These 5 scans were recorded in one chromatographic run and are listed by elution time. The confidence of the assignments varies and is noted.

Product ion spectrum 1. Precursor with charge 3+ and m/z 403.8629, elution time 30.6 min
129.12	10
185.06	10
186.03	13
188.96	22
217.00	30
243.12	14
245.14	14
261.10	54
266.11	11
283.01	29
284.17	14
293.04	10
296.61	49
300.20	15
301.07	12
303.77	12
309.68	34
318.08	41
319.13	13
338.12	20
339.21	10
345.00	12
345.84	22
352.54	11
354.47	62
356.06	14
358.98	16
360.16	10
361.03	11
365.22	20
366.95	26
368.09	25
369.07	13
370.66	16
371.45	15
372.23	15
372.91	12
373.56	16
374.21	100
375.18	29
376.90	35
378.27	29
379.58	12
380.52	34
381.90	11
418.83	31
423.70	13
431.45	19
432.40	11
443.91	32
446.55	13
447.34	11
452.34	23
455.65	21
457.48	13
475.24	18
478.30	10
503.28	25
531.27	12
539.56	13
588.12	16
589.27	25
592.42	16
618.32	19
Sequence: (+57.02)-NKYEDEINK, 50%; alternatively NK(+57.02)YEDEINK, 25%; alternatively something unlisted, 25%
Observed mass: 1208.567 Da
Annotated peaks for the first candidate: y2 261.10, b4(2+) 296.61, b2 300.20, y5(2+) 309.68, b5(2+) 354.47, y3 374.21, y3 M+1 375.18, b6(2+) 418.83, y7(2+) 455.65, b7(2+) 475.24, y4 503.28, y5 618.32

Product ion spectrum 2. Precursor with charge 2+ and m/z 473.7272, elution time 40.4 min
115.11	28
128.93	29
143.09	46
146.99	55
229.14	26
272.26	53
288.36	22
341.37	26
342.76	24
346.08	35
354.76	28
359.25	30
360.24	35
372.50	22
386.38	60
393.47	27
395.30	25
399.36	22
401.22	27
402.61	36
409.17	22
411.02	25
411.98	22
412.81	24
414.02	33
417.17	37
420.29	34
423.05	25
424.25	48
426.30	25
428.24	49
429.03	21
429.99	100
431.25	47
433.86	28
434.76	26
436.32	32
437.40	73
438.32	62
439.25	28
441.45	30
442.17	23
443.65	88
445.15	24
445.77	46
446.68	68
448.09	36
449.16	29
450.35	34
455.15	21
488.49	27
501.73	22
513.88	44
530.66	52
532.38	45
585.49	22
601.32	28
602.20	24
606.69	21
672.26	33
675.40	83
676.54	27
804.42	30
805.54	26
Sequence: (+43.01)-VEEEAAQK, 90%
Calculated mass: 945.4403 Da
From protein: Myosin-9 (MYH9, P35579)
Observed mass: 945.440 Da
Residues the ladder does not order: none
Annotated peaks: a1 115.11, b1 143.09, y1 146.99, b2 272.26, y3 346.08, b3 401.22, y7(2+) 402.61, y4 417.17, b5 601.32, b6 672.26, y6 675.40, y6 M+1 676.54, y7 804.42

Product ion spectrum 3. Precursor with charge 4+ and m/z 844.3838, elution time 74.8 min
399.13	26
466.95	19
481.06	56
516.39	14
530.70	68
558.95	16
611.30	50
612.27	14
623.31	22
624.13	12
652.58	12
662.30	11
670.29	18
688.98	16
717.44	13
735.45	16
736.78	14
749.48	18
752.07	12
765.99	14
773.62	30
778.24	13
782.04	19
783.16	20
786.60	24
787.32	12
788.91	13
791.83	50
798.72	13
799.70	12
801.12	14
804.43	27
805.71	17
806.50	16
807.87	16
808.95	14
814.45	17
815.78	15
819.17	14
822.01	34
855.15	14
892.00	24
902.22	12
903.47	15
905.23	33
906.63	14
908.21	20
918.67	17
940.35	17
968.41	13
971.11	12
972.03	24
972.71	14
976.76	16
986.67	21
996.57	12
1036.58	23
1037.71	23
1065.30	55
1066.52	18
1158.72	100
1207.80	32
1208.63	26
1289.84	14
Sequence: unidentified
Observed mass: 3373.506 Da

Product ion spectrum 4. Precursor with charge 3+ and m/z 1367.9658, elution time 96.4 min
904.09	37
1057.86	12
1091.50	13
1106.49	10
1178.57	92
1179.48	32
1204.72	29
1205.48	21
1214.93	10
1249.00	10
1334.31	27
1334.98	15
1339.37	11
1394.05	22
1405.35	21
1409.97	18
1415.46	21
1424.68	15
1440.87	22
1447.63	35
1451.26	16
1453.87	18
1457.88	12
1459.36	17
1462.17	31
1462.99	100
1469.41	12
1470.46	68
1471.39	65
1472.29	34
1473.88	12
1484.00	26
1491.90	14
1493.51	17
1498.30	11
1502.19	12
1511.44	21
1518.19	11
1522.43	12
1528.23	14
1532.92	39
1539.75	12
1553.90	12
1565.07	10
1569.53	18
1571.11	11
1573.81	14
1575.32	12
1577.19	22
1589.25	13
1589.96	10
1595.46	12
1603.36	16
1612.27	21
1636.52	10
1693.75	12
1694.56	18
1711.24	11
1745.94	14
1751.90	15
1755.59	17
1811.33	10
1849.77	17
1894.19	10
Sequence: YLPVGC(+57.02)VTFQN(+0.98)ISSNVLEESAVSDDVVSPDEEGIC(+57.02)SGK, 25%; alternatively YLPVGC(+57.02)VTFQNISSN(+0.98)VLEESAVSDDVVSPDEEGIC(+57.02)SGK, 20%; alternatively YLPVGC(+57.02)VTFQ(+0.98)NISSNVLEESAVSDDVVSPDEEGIC(+57.02)SGK, 5%; alternatively something unlisted, 50%
Observed mass: 4100.876 Da
Annotated peaks for the first candidate: y10 1091.50, y11 1178.57, y11 M+1 1179.48, b27-H2O(2+) 1453.87, b27(2+) 1462.99, y28(2+) 1469.41, y29(2+) 1532.92, b30-H2O(2+) 1603.36, b30(2+) 1612.27, y16 1693.75

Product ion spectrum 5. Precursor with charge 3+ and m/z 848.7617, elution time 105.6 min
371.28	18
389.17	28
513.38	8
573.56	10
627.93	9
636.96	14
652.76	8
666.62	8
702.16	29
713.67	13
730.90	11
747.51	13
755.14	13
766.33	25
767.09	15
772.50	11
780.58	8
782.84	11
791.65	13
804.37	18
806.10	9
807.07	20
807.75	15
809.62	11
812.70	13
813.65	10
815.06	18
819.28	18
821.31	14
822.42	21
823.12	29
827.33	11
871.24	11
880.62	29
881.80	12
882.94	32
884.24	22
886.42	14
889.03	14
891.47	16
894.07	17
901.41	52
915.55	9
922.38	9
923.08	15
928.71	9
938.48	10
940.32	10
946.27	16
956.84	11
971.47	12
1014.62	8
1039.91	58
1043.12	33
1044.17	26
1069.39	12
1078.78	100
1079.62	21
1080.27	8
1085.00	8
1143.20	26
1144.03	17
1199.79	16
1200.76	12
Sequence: unidentified
Observed mass: 2543.263 Da

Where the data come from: Biological source: Homo sapiens. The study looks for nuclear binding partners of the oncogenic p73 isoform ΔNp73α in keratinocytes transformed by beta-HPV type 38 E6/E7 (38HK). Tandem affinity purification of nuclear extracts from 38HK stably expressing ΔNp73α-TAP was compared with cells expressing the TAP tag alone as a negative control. The sample: strain: 38HK (HPV38 E6/E7-transformed keratinocytes); material: nuclear protein extract; extract: tandem affinity purification (IgG then calmodulin). Proteolysis was carried out with trypsin. Note that the data were acquired on LTQ Orbitrap Elite with CID fragmentation. Fragment tolerance: 0.5 m/z.